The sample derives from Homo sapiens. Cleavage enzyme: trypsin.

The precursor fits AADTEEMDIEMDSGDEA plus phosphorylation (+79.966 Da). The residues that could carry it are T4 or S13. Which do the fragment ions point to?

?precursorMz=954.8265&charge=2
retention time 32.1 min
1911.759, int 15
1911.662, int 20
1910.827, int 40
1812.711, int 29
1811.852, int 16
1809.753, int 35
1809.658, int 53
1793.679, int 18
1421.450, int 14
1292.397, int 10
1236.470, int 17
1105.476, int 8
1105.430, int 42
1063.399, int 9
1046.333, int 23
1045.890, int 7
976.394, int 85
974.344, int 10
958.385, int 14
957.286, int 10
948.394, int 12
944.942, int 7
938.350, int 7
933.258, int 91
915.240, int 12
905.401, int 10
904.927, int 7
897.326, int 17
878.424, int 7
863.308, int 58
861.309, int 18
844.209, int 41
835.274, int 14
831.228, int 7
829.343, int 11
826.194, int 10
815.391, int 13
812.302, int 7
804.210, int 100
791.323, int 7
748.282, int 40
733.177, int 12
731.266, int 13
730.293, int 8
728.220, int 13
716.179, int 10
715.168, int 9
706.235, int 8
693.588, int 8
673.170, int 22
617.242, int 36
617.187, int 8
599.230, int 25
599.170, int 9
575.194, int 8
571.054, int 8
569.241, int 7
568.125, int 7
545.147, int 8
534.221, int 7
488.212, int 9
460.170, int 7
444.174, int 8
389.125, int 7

Judged by y7 at 804.210, y8 at 933.258 and b9 at 976.394, the fit is to S13 and not to T4. Site assignment: S13 (AADTEEMDIEMDS[Phospho]GDEA).

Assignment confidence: 99%
Peak assignments: 460.170 = y5-98, 575.194 = y6-98, 599.230 = b6-18, 617.242 = b6, 673.170 = y6, 706.235 = y7-98, 748.282 = b7, 804.210 = y7, 835.274 = y8-98, 863.308 = b8, 915.240 = y8-18, 933.258 = y8, 948.394 = a9, 958.385 = b9-18, 976.394 = b9, 1046.333 = y9, 1063.399 = y10-98, 1105.430 = b10, 1236.470 = b11, 1292.397 = y11, 1421.450 = y12